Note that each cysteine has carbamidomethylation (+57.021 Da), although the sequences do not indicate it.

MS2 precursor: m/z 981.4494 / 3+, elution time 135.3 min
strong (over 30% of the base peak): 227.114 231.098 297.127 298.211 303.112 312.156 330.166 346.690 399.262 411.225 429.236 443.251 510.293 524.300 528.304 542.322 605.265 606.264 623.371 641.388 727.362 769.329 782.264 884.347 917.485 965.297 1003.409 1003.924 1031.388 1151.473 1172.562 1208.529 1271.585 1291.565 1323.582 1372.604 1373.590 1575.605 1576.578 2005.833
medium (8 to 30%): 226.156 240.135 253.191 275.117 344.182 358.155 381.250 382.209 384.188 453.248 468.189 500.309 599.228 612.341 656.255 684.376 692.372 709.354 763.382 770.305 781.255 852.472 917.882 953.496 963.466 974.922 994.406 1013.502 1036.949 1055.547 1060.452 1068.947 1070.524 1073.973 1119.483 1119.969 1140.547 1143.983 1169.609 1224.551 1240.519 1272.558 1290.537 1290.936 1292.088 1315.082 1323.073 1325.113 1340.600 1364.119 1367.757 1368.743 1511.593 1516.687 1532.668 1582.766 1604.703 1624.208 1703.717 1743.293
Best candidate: VVVTEIPKEEKDPGMGAMGGM[+15.9949]GGGMGGGMF
ID confidence: 75%
Runners-up: VVVTEIPKEEKDPGMGAM[+15.9949]GGMGGGMGGGMF (confidence 5%); VVVTEIPKEEKDPGM[+15.9949]GAMGGMGGGMGGGMF (confidence 5%)
Protein: 60 kDa heat shock protein, mitochondrial (HSPD1, P10809)
Protein positions: 544-573
Precursor neutral mass: 2941.326 Da
Peak identities for the leading candidate:
ion	m/z
y2+	297.13
y5+	468.19
y6+	599.23
y7+	656.26
y9+	770.31
y12+	1031.39
y18+	1575.61
y24++	1151.47
y26++	1272.56
y27++	1323.07
y28++	1372.60
b3+	298.21
b4+	399.26
b5+	528.30
b6+	641.39
b12+	1367.76
b12++	684.38
b20++	1013.50
b24++	1172.56
b28++	1323.58
y18-CH4SO+	1511.59
y24-CH4SO++	1119.48
y28-CH4SO++	1340.60
b4-H2O+	381.25
b5-H2O+	510.29
b6-H2O+	623.37
b28-NH3++	1315.08
a5+	500.31
GGGM internal	303.11
VTE-H2O internal	312.16
VTE internal	330.17
TEI internal	344.18
VVTE internal	429.24
VTEI internal	443.25
PKEEK internal	612.34
PKEEKD internal	727.36

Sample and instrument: Source organism: Homo sapiens. Experimental condition: material: glioblastoma cell line cells. Fragmentation | HCD.